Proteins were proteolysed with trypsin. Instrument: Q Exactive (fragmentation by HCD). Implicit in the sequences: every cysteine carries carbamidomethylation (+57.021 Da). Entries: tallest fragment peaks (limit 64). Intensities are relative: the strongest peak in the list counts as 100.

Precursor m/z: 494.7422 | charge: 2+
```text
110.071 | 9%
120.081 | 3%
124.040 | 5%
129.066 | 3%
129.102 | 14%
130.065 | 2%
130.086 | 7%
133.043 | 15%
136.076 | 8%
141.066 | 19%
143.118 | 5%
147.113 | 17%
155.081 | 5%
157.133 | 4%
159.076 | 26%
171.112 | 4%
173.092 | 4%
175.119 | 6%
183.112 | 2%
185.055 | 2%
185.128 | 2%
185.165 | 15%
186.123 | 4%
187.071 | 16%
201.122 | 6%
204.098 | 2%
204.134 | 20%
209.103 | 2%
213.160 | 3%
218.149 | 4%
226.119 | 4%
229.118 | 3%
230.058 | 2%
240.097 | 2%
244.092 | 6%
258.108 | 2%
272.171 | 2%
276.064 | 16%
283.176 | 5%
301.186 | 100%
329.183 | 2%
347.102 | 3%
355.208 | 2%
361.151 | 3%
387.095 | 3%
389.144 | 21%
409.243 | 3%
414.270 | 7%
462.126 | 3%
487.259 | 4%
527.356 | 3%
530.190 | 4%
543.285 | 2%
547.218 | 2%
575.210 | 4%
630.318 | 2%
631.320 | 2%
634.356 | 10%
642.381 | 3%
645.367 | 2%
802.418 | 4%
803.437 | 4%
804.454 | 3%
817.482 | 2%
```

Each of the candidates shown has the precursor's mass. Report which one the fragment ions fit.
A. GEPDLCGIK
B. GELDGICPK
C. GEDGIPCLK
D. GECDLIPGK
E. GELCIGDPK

GECDLIPGK, option D.

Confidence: almost certain, 99%
Fragment assignments: 147.113 y1 +K, 204.134 y2 +G, 301.186 y3 +P, 414.270 y4 +I, 527.356 y5 +L, 642.381 y6 +D, 802.418 y7 +C, 187.071 b2 +GE, 347.102 b3 +C, 462.126 b4 +D, 575.210 b5 +L, 129.102 y1-H2O, 130.086 y1-NH3, 186.123 y2-H2O, 283.176 y3-H2O, 159.076 a2, 547.218 a5, 155.081 internal PG, 201.122 internal DL-CO, 229.118 internal DL, 276.064 internal CD, 133.043 immonium C(cam)